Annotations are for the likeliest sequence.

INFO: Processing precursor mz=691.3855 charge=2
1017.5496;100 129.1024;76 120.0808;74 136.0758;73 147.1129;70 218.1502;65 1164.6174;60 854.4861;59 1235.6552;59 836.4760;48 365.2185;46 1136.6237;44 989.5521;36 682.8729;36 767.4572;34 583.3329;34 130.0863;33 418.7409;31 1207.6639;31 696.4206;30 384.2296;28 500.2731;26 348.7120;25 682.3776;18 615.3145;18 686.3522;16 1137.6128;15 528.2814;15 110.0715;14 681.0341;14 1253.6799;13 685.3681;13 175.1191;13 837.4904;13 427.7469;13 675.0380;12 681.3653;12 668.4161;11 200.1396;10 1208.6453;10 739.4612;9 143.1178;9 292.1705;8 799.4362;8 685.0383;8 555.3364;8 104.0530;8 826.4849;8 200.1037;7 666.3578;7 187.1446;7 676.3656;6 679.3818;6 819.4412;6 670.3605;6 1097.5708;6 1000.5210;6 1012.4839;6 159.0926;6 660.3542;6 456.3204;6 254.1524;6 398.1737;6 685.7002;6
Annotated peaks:
m/z 147.1129: y1 +K
m/z 218.1502: y2 +A
m/z 365.2185: y3 +F
m/z 528.2814: y4 +Y
m/z 615.3145: y5 +S
m/z 686.3522: y6 +A
m/z 799.4362: y7 +I
m/z 583.3329: b6
m/z 292.1705: b6(2+)
m/z 696.4206: b7 +I
m/z 348.7120: b7(2+)
m/z 767.4572: b8 +A
m/z 384.2296: b8(2+)
m/z 854.4861: b9 +S
m/z 427.7469: b9(2+)
m/z 1017.5496: b10 +Y
m/z 1164.6174: b11 +F
m/z 1235.6552: b12 +A
m/z 129.1024: y1-18
m/z 130.0863: y1-17
m/z 200.1396: y2-18
m/z 836.4760: b9-18
m/z 418.7409: b9-18(2+)
m/z 1000.5210: b10-17
m/z 500.2731: b10-18(2+)
m/z 555.3364: a6
m/z 739.4612: a8
m/z 826.4849: a9
m/z 989.5521: a10
m/z 1136.6237: a11
m/z 1207.6639: a12
m/z 682.3776: precursor-18(2+)
m/z 682.8729: precursor-17(2+)
m/z 200.1037: int. AGA
m/z 398.1737: int. SYF
m/z 120.0808: imm F
m/z 136.0758: imm Y
Best match: RAGANIIASYFAK [99%]
Molecular formula: C63H100N18O17
Calculated monoisotopic mass: 1380.7514 Da
Mass error: +3.7 ppm
Share of listed intensity explained: 84%
Bond coverage: 7 of 12
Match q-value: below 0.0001
Neutral mass: 1380.756 Da
Stretches of unproven order: R1-I6

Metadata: Organisms in this study: Cellulophaga lytica and Pseudosulfitobacter pseudonitzschiae. The sample: material: cells from agar colonies; medium: RMAR agar (1.2% agar). The digestion used trypsin. MS2 spectra: HCD, acquired on Orbitrap Exploris 480.